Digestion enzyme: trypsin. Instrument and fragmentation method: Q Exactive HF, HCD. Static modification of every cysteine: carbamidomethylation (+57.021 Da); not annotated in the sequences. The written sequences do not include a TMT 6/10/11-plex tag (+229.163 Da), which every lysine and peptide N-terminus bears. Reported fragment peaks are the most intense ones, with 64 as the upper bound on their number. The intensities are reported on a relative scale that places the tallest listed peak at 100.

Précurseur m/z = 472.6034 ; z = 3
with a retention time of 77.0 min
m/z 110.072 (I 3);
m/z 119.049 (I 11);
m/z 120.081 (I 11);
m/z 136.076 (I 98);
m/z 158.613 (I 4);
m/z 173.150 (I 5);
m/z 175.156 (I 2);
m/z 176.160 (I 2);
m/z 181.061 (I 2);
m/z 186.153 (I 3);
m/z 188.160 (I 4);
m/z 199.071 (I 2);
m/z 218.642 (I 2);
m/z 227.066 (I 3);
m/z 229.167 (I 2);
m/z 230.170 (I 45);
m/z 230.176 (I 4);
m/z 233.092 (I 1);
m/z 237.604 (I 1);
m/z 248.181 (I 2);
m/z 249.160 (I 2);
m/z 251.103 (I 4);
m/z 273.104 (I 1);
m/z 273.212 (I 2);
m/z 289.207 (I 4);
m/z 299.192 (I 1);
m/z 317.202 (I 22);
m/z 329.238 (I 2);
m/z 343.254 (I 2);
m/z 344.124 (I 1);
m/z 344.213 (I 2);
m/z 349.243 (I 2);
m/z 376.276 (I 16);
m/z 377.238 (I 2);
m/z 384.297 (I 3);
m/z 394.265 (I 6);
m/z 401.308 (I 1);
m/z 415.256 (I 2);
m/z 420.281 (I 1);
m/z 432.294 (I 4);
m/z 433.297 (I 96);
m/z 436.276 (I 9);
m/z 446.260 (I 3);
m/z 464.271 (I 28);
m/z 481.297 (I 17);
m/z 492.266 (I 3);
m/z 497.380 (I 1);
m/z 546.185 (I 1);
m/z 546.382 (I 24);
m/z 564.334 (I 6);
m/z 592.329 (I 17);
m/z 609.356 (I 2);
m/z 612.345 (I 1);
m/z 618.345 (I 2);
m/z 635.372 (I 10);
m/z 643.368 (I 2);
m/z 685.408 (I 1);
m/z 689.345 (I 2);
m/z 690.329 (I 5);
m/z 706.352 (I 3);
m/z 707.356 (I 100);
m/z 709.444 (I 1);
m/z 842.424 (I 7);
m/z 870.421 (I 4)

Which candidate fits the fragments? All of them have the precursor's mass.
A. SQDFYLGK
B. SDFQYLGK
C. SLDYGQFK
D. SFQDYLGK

D
Totals of matched b and y ions: 7 for A, 7 for B, 2 for C and 9 for D.

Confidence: 0.99
Peaks accounted for: imm. F = 120.081 | imm. Y = 136.076 | whole tag = 230.170 | a1 = 289.207 | b1 = 317.202 | y1 = 376.276 | y2 = 433.297 | a2 = 436.276 | b2-H2O = 446.260 | b2 = 464.271 | y3 = 546.382 | a3 = 564.334 | b3 = 592.329 | b4-H2O = 689.345 | b4-NH3 = 690.329 | b4 = 707.356 | y4 = 709.444 | a5 = 842.424 | b5 = 870.421